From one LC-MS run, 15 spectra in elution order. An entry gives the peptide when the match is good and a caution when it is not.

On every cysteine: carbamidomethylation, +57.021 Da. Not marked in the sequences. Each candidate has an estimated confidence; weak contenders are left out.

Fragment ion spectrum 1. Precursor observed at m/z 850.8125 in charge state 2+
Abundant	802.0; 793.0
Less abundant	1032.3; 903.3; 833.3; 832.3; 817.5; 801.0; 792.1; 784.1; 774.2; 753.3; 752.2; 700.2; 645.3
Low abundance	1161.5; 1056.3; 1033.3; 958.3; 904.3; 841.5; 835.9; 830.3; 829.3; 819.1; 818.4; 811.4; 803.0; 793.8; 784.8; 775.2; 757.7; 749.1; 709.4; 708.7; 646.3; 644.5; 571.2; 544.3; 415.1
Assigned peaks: 415.1 [y4]; 544.3 [y5]; 645.3 [y6]; 774.2 [y7]; 903.3 [y8]; 1032.3 [y9]; 1161.5 [y10]; 1056.3 [b9]; 708.7 [y13-H3PO4²⁺]; 571.2 [b6-H3PO4]; 700.2 [b7-H3PO4]; 829.3 [b8-H3PO4]; 958.3 [b9-H3PO4]; 802.0 [precursor-H3PO4²⁺]; 646.3 [y6+i]; 775.2 [y7+i]; 830.3 [b8-H3PO4+i]; 904.3 [y8+i]; 1033.3 [y9+i]
Call: GEEGS[Phospho]EEEETENGPK - 99%
Share of listed intensity explained: 53% | Neutral mass: 1699.610 Da

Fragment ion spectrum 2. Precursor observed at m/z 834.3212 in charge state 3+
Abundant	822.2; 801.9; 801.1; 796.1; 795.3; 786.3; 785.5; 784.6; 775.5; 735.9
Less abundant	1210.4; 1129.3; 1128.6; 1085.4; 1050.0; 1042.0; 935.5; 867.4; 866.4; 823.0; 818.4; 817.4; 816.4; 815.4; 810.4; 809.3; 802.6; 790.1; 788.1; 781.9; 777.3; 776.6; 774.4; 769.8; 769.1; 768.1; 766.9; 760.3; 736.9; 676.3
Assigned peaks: 676.3 [y7]; 777.3 [y15²⁺]; 1042.0 [b19²⁺]; 774.4 [b14-H2O²⁺]; 1128.6 [b22-H3PO4²⁺]; 801.1 [precursor-H3PO4³⁺]
Call: HT[Phospho]PNTSDNEGSDTEVCGSNSPSK picked at isotope +1 - 15% / HTPNTSDNEGS[Phospho]DTEVCGSNSPSK picked at isotope +1 - 10% / HTPNTSDNEGSDT[Phospho]EVCGSNSPSK picked at isotope +1 - 10% / HTPNTS[Phospho]DNEGSDTEVCGSNSPSK picked at isotope +1 - 5%
The site of the modification is ambiguous.
Neutral mass: 2499.942 Da (M+1 peak)

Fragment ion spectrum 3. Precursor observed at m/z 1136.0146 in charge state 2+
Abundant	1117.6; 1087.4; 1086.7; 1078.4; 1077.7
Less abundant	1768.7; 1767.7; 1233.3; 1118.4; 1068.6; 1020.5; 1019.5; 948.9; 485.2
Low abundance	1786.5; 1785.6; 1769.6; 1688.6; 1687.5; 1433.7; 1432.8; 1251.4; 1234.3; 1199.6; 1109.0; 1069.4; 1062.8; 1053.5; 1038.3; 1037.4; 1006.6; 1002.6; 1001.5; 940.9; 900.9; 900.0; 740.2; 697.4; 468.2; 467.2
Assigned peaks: 485.2 [y4]; 697.4 [y6]; 1019.5 [y9]; 1432.8 [y13]; 948.9 [y16²⁺]; 1251.4 [b10]; 1785.6 [b15]; 467.2 [y4-H2O]; 468.2 [y4-NH3]; 1001.5 [y9-H2O]; 900.0 [y16-H3PO4²⁺]; 740.2 [b6-H3PO4]; 1233.3 [b10-H2O]; 1687.5 [b15-H3PO4]; 1767.7 [b15-H2O]; 1086.7 [precursor-H3PO4²⁺]; 1020.5 [y9+i]; 1433.7 [y13+i]; 1688.6 [b15-H3PO4+i]; 1786.5 [b15+i]
Call: EEDCHS[Phospho]PTSKPPKPDQPLK picked at isotope +1 - 85%
Share of listed intensity explained: 40% | Neutral mass: 2270.015 Da (M+1 peak)

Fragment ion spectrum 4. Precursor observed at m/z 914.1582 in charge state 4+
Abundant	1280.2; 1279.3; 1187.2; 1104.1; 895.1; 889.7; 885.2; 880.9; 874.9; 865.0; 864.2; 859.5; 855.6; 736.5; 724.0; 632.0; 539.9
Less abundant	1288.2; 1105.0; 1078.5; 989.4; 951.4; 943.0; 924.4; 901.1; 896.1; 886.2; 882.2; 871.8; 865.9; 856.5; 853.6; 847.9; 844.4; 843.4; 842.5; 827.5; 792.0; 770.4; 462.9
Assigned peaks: 770.4 [y8]; 827.5 [y9]; 924.4 [y10]; 462.9 [y10²⁺]; 1078.5 [y12]; 539.9 [y12²⁺]; 632.0 [y14²⁺]; 847.9 [y18²⁺]; 951.4 [b18²⁺]; 1288.2 [b25²⁺]; 1187.2 [b23-H2O²⁺]; 1279.3 [b25-H2O²⁺]; 889.7 [precursor-H3PO4⁴⁺]
Call: RDSDM[Oxidation]ASHIQQPGGHGNPGPAPS[Phospho]PSPGPGPGPGASER picked at isotope +1 - 20% / RDSDM[Oxidation]AS[Phospho]HIQQPGGHGNPGPAPSPSPGPGPGPGASER picked at isotope +1 - 15% / RDS[Phospho]DM[Oxidation]ASHIQQPGGHGNPGPAPSPSPGPGPGPGASER picked at isotope +1 - 15% / RDSDM[Oxidation]ASHIQQPGGHGNPGPAPSPS[Phospho]PGPGPGPGASER picked at isotope +1 - 5%
The site of the modification is ambiguous.
Neutral mass: 3652.604 Da (M+1 peak)

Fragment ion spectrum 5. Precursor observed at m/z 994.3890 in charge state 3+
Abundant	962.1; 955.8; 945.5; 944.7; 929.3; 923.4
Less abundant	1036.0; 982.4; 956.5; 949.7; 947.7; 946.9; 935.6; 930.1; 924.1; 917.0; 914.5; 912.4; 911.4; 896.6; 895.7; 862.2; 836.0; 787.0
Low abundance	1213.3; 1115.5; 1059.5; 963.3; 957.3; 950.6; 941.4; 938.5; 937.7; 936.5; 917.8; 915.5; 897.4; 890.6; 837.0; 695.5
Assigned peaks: none made
Call: no peptide assigned
Neutral mass: 2980.145 Da

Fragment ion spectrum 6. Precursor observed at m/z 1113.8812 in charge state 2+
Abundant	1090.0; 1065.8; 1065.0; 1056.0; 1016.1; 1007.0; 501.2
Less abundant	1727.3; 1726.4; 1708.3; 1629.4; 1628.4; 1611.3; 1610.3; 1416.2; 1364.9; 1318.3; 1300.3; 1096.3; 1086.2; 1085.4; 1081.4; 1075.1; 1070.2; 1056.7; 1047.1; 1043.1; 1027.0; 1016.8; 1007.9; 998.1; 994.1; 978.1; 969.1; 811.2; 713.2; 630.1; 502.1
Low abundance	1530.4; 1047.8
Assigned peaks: none made
Call: unassigned
Neutral mass: 2225.748 Da

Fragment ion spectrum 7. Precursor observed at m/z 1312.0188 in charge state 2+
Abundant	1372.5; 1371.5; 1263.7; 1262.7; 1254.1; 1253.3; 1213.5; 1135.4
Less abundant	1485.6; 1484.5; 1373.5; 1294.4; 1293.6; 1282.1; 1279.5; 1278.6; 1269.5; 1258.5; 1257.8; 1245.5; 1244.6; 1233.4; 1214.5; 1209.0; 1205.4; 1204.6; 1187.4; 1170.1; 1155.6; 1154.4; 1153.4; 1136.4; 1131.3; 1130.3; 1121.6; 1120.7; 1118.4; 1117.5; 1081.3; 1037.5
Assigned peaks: 1130.3 [y10]; 1187.4 [y11]; 1371.5 [y13]; 1484.5 [y14]; 1204.6 [y22²⁺]; 1037.5 [b9]; 1153.4 [b11-H3PO4]; 1233.4 [b11-H2O]; 1262.7 [precursor-H3PO4²⁺]; 1131.3 [y10+i]; 1154.4 [b11-H3PO4+i]; 1372.5 [y13+i]; 1485.6 [y14+i]
Call: TLSQS[Phospho]SES[Phospho]GTLPSGPPGHTM[Oxidation]EVSC picked at isotope +1 - 15% / TLSQSS[Phospho]ES[Phospho]GTLPSGPPGHTM[Oxidation]EVSC picked at isotope +1 - 10% / TLS[Phospho]QSSES[Phospho]GTLPSGPPGHTM[Oxidation]EVSC picked at isotope +1 - 10% / TLSQS[Phospho]S[Phospho]ESGTLPSGPPGHTM[Oxidation]EVSC picked at isotope +1 - 5%
The site of the modification is ambiguous.
Neutral mass: 2622.023 Da (M+1 peak)

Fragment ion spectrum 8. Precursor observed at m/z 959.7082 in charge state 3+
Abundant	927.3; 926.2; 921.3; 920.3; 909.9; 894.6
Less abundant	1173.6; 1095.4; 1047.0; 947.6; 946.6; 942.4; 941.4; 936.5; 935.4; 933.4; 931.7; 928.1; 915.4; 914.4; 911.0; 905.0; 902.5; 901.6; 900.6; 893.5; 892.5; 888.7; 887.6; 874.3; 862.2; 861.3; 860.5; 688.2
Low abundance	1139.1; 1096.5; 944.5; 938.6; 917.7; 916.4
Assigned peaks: none made
Call: no peptide assigned
Neutral mass: 2876.103 Da

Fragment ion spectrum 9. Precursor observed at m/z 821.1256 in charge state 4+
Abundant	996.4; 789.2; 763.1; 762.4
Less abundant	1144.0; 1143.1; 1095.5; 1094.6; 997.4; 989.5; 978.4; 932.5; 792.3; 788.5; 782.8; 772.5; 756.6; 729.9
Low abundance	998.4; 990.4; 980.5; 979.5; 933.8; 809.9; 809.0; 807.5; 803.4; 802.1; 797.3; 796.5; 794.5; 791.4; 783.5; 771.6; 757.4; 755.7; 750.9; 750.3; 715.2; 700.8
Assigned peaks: 932.5 [y16²⁺]; 989.5 [y17²⁺]; 1094.6 [y19²⁺]; 1143.1 [y20²⁺]; 762.4 [y20³⁺]; 996.4 [b10]; 772.5 [b16-H2O²⁺]; 997.4 [b10+i]
Call: APISLSQDPSPPLNGSTTS[Phospho]CGPDRRTPS[Phospho]PK picked at isotope +1 - 20% / APISLSQDPSPPLNGSTTSCGPDRRT[Phospho]PS[Phospho]PK picked at isotope +1 - 15% / APISLSQDPSPPLNGSTT[Phospho]SCGPDRRTPS[Phospho]PK picked at isotope +1 - 10% / APISLSQDPSPPLNGS[Phospho]TTSCGPDRRTPS[Phospho]PK picked at isotope +1 - 10%
The site of the modification is ambiguous.
Neutral mass: 3280.473 Da (M+1 peak)

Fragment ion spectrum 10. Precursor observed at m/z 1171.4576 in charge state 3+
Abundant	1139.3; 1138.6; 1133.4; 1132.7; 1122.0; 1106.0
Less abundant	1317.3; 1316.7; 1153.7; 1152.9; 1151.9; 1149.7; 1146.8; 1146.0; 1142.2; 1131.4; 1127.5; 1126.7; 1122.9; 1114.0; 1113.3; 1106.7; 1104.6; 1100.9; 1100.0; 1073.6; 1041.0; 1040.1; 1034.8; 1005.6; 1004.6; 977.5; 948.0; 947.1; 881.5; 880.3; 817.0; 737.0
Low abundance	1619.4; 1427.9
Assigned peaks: 977.5 [y9]; 1133.4 [y10]; 817.0 [y14²⁺]; 947.1 [y16²⁺]; 1004.6 [y17²⁺]; 1040.1 [y18²⁺]; 1104.6 [y19²⁺]; 1106.0 [y28³⁺]; 1619.4 [b14]; 1151.9 [y20-H2O²⁺]; 880.3 [y8 or b7]; 1316.7 [y23²⁺ or b22²⁺]; 1138.6 [precursor-H3PO4³⁺]
Call: VPT[Phospho]EEEDGSS[Phospho]LEADMECPNQRPTESSDVDK picked at isotope +1 - 50% / VPTEEEDGS[Phospho]S[Phospho]LEADMECPNQRPTESSDVDK picked at isotope +1 - 20% / VPT[Phospho]EEEDGS[Phospho]SLEADMECPNQRPTESSDVDK picked at isotope +1 - 20%
The site of the modification is ambiguous.
Neutral mass: 3511.351 Da (M+1 peak)

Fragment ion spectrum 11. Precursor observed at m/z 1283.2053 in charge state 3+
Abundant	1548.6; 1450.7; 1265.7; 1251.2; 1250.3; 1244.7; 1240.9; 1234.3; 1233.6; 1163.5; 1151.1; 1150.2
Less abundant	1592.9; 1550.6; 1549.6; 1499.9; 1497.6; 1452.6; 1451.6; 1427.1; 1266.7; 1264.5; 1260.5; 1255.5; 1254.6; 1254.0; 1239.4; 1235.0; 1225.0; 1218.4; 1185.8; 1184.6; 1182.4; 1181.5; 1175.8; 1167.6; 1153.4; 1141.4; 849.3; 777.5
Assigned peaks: 777.5 [y7]; 1167.6 [y11]; 1254.6 [y12]; 1497.6 [y15]; 1150.2 [y23²⁺]; 1427.1 [y28²⁺]; 1592.9 [y31²⁺]; 1548.6 [b14]; 1175.8 [b22²⁺]; 1499.9 [b29²⁺]; 1181.5 [b11-H3PO4]; 1239.4 [b24²⁺ or y36-H2O³⁺]; 1450.7 [b28²⁺ or b14-H3PO4]; 1250.3 [precursor-H3PO4³⁺]; 1182.4 [b11-H3PO4+i]; 1255.5 [y12+i]; 1549.6 [b14+i]
Call: LS[Phospho]DPAVCGDRQPGDPSNTSAEDGADSGYVAADDTLSR picked at isotope +1 - 65% / LS[Phospho]DPAVCGDRQPGDPSN[Deamidated]TSAEDGADSGYVAADDTLSR - 15%
The extra dalton could be deamidation or an isotope peak.
Neutral mass: 3846.594 Da (M+1 peak)

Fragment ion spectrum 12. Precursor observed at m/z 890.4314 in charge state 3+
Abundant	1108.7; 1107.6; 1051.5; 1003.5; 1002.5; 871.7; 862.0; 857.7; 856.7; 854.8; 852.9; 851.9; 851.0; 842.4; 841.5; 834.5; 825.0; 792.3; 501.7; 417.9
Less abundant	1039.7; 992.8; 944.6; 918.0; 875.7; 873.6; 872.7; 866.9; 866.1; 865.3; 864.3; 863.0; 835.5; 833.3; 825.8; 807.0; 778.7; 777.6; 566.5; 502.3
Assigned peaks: 834.5 [y8]; 417.9 [y8²⁺]; 1002.5 [y10]; 566.5 [y11²⁺]; 864.3 [y16²⁺]; 944.6 [y17²⁺]; 1107.6 [y21²⁺]; 825.0 [b15-H2O²⁺]; 833.3 [b16-H3PO4²⁺]; 873.6 [b16-H2O²⁺]; 857.7 [precursor-H3PO4³⁺]; 835.5 [y8+i]; 1003.5 [y10+i]
Call: SS[Phospho]SLPGTACLEQLLEPAPPPAEPAR picked at isotope +1 - 30% / S[Phospho]SSLPGTACLEQLLEPAPPPAEPAR picked at isotope +1 - 25% / SSS[Phospho]LPGTACLEQLLEPAPPPAEPAR picked at isotope +1 - 20%
The site of the modification is ambiguous.
Neutral mass: 2668.272 Da (M+1 peak)

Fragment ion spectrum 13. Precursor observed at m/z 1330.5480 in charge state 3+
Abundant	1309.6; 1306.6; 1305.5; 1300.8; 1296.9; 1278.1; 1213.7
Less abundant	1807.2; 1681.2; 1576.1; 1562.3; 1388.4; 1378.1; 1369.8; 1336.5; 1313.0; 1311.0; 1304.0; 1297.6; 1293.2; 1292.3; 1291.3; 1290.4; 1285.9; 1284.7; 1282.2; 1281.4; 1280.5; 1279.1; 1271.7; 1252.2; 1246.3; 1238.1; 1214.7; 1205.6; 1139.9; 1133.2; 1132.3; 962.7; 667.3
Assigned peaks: 667.3 [y7]; 1132.3 [y22²⁺]; 1213.7 [y23²⁺]; 1278.1 [y24²⁺]
Call: NMQPTES[Phospho]ADS[Phospho]LVEYGEGDQSIFNEDGSFIGAYTGAK picked at isotope +2 - 15% / NMQPT[Phospho]ESADS[Phospho]LVEYGEGDQSIFNEDGSFIGAYTGAK picked at isotope +2 - 10% / NMQPT[Phospho]ES[Phospho]ADSLVEYGEGDQSIFNEDGSFIGAYTGAK picked at isotope +2 - 5% / N[Deamidated]MQPT[Phospho]ESADS[Phospho]LVEYGEGDQSIFNEDGSFIGAYTGAK picked at isotope +1 - 5%
Neutral mass: 3988.622 Da (M+2 peak)

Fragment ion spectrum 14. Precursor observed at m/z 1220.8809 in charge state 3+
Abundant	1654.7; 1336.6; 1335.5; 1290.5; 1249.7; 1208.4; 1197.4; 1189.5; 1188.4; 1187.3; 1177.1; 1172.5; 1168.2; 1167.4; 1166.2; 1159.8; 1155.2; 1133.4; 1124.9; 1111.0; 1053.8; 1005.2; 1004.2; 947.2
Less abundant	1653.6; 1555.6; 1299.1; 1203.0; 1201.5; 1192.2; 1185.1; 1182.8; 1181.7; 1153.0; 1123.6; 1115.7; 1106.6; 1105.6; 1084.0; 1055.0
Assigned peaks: 1335.5 [y12]; 947.2 [y17²⁺]; 1004.2 [y18²⁺]; 1053.8 [y19²⁺]; 1167.4 [y21²⁺]; 1653.6 [b14]; 1555.6 [b14-H3PO4]; 1336.6 [y12+i]
Call: ELEQMDVS[Phospho]SEVNIVNPFALEPTTLDNEDSDTK picked at isotope +1 - 25% / ELEQMDVSS[Phospho]EVNIVNPFALEPTTLDNEDSDTK picked at isotope +1 - 25%
The site of the modification is ambiguous.
Neutral mass: 3659.621 Da (M+1 peak)

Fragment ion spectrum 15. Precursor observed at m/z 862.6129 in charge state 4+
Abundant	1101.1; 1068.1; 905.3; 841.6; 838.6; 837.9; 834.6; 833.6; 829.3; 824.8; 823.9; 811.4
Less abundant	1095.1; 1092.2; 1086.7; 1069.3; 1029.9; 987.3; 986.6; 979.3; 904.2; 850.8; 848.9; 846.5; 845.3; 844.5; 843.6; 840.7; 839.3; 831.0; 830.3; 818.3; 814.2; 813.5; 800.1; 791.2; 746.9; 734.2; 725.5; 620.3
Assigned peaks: 734.2 [y6]; 987.3 [b19²⁺]; 823.9 [b23³⁺]; 905.3 [b25³⁺]; 1101.1 [b30³⁺]; 1068.1 [b29³⁺ or b30-H3PO4³⁺]; 837.9 [precursor-H3PO4⁴⁺]
Call: CGSGPVHISGQHLVAVEEDAES[Phospho]EDEDEEDVK picked at isotope +1 - 15% / CGS[Phospho]GPVHISGQHLVAVEEDAESEDEDEEDVK picked at isotope +1 - 10% / CGSGPVHIS[Phospho]GQHLVAVEEDAESEDEDEEDVK picked at isotope +1 - 10%
The site of the modification is ambiguous.
Neutral mass: 3446.422 Da (M+1 peak)

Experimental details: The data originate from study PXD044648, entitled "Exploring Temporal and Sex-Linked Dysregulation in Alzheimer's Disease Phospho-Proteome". Origin (species): Mus musculus. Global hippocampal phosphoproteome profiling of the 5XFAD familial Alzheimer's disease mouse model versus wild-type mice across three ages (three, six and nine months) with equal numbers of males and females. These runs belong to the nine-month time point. Sample details: material: hippocampus; time: 9 months of age; extract: TiO2-enriched phosphopeptides. The sample was digested using trypsin. Instrument = LTQ Orbitrap Elite; fragmentation = CID. Fragments were measured at unit resolution, so match them within 0.5 m/z.